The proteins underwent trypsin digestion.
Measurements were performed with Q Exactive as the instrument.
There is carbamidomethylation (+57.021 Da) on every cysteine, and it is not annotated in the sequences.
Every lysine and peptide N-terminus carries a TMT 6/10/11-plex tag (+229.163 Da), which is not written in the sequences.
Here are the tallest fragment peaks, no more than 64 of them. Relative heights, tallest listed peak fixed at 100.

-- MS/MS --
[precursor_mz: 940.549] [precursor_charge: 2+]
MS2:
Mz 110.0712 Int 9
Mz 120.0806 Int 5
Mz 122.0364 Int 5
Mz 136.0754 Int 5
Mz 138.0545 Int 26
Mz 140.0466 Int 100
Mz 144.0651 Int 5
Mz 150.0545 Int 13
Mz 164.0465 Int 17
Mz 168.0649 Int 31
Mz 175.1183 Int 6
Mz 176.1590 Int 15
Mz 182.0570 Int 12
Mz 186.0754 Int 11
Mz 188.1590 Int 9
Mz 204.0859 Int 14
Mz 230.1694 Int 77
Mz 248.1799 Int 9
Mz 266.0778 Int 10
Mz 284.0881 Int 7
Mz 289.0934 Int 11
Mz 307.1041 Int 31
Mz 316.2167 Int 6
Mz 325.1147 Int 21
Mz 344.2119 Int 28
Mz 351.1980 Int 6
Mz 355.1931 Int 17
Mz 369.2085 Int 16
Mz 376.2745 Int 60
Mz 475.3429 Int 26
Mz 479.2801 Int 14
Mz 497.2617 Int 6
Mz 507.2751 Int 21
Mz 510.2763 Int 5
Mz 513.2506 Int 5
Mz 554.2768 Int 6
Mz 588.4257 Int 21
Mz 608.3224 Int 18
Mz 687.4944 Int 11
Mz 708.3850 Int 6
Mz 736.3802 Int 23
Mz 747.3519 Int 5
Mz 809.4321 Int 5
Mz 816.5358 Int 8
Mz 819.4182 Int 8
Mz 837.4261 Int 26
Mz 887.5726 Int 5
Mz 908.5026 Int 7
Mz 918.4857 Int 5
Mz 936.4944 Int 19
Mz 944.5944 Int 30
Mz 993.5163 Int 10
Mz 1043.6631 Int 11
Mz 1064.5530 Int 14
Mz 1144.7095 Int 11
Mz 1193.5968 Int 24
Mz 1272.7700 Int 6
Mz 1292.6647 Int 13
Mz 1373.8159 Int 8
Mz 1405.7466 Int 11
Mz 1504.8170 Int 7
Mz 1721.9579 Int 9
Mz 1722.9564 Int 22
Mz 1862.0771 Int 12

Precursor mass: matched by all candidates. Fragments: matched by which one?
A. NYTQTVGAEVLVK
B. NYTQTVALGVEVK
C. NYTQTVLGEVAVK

Option A: NYTQTVGAEVLVK. b and y ions with a match: 23 for A, 15 for B and 15 for C.

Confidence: firm
Fragment assignments:
  230.17 intact tag
  376.27 y1
  944.59 y7
  344.21 b1
  475.34 y2
  837.43 b5
  1193.60 b9
  736.38 b4
  588.43 y3
  507.28 b2
  936.49 b6
  608.32 b3
  1064.55 b8
  479.28 a2
  1292.66 b10
  687.49 y4
  1043.66 y8
  1144.71 y9
  1405.75 b11
  993.52 b7
  816.54 y5
  1373.82 y11
  819.42 b5-H2O
  1504.82 b12
  908.50 a6
  708.39 a4
  316.22 a1
  1272.77 y10
  918.49 b6-H2O
  809.43 a5
  887.57 y6
  136.08 immonium Y